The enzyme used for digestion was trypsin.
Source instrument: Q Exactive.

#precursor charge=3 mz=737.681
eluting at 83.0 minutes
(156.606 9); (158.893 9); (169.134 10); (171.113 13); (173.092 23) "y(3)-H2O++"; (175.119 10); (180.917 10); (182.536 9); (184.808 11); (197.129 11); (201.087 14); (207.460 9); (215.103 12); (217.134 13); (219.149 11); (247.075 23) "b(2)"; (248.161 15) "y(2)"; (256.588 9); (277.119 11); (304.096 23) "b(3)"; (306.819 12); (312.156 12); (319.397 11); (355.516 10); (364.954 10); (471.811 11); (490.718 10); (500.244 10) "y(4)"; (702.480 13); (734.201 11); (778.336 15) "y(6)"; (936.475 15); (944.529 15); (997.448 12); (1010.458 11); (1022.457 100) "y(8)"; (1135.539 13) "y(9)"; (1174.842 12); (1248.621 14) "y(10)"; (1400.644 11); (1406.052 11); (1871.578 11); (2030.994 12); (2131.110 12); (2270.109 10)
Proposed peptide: MDGVDTSSGILLPFYDHDTK, probability 90%
Modifications: none | Formula: C97H147N23O34S | Calculated mass: 2210.0201 Da | Matched intensity: 37% | Bond coverage: 8 of 19 | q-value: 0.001 | Order taken from the database: M1-D2, V4-I10, P13-F14, Y15-D16, H17-D18, T19-K20